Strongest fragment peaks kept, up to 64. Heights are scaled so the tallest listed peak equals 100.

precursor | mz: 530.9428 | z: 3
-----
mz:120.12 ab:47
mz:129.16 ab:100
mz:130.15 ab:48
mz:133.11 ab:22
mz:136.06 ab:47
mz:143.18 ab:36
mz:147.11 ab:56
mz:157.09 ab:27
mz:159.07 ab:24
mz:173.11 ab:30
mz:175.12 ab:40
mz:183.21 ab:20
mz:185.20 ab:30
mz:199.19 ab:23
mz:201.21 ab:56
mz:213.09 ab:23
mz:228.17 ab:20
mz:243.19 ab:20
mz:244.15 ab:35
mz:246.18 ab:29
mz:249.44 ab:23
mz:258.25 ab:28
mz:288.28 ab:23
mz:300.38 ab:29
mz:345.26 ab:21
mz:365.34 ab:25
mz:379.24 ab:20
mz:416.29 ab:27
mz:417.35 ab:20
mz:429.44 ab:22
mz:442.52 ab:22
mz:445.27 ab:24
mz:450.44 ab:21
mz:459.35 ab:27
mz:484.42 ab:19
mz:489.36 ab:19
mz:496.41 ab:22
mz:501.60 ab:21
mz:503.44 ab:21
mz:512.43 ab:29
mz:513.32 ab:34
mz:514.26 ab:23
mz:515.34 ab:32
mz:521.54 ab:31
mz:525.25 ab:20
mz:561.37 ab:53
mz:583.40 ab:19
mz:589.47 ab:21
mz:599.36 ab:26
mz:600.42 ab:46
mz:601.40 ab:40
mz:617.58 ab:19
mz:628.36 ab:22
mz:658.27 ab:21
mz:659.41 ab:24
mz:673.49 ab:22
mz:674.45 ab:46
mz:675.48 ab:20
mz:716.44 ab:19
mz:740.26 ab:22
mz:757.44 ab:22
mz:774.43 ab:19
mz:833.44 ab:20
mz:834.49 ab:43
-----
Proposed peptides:
* KRDDLEC(cam)LSEVVK (high)
Modifications: carbamidomethylation on C7 | Chemical formula: C66H115N19O24S | Theoretical neutral mass: 1589.8083 Da | Bonds covered: 9 of 12 | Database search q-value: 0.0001 | Measured neutral mass: 1589.807 Da | Order not shown by the fragments: K1-R2, S9-E10
Peak identities: {"y1": 147.11, "y2": 246.18, "y3": 345.26, "y5": 561.37, "y6": 674.45, "y7": 834.49, "b2(2+)": 143.18, "b4": 515.34, "b4(2+)": 258.25, "b5": 628.36, "b6": 757.44, "b6(2+)": 379.24, "b7(2+)": 459.35, "b11(2+)": 673.49, "y1-H2O": 129.16, "y2-H2O": 228.17, "b7-H2O(2+)": 450.44, "precursor-H2O(3+)": 525.25, "y6 M+1": 675.48}

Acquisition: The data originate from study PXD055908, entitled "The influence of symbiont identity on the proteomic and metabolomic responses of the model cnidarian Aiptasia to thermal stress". The sample is from Exaiptasia diaphana. Recorded for this sample: material: host tissue fraction (symbionts removed). Digestion of the proteins employed trypsin. The measurements used Orbitrap Fusion Lumos as the mass spectrometer and HCD for fragmentation. The fragment scans are low resolution (about ±0.5 m/z).